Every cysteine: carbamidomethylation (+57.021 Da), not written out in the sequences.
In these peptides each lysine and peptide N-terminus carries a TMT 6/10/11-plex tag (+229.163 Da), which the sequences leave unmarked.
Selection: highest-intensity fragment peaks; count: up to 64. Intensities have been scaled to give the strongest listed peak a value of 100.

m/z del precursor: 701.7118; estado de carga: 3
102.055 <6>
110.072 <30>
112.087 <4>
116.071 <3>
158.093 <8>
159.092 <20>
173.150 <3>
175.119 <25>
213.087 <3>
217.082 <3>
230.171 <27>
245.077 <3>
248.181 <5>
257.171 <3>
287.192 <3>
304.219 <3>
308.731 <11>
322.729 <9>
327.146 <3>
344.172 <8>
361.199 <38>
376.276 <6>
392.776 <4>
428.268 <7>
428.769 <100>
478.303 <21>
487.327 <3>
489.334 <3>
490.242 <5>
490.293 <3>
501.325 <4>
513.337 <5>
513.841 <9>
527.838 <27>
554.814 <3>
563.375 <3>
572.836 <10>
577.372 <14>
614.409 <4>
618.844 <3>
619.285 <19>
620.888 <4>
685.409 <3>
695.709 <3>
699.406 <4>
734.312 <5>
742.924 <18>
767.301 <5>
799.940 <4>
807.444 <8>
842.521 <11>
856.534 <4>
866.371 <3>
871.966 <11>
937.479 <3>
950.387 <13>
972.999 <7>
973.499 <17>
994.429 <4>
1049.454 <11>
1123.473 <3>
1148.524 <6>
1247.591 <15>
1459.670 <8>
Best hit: GKPDVVVSEDEEWR - secure, 99%
Mods: only the fixed ones
Precursor error: +4.1 ppm
Source protein: acetyl-CoA C-acetyltransferase (ACAT1, A0A669CA51)
Protein positions: 237-250
Taxon: Oreochromis niloticus
Neutral mass: 2102.114 Da
Stretches of unproven order: P3-D4
Ions assigned: 102.055 imm E, 112.087 imm R-NH3, 158.093 y1-NH3, 159.092 imm W, 175.119 y1, 213.087 int. PD, 217.082 int. SE, 230.171 tag ion, 245.077 int. ED, 287.192 b1, 322.729 b2++, 344.172 y2-NH3, 361.199 y2, 428.769 b4++, 478.303 b5++, 490.242 y3, 527.838 b6++, 577.372 b7++, 619.285 y4, 620.888 b8++, 685.409 b9++, 695.709 parent-H2O+++, 734.312 y5, 742.924 b10++, 807.444 b11++, 856.534 b4, 871.966 b12++, 950.387 y7, 1049.454 y8, 1148.524 y9, 1247.591 y10, 1459.670 y12
Likely co-fragmented peptide: GLTLLDHEQVSEESCR/3 at m/z 701.35, with 501.325 b3, 614.409 b4, 767.301 y6, 842.521 b6, 866.371 y7, 994.429 y8, 1123.473 y9

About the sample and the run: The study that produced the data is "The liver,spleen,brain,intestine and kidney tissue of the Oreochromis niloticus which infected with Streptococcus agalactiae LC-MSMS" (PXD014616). Organism(s): Oreochromis niloticus niloticus. Conditions of this sample: fraction: 5. Peptides were generated by digestion with trypsin. Which instrument and fragmentation? Q Exactive and HCD.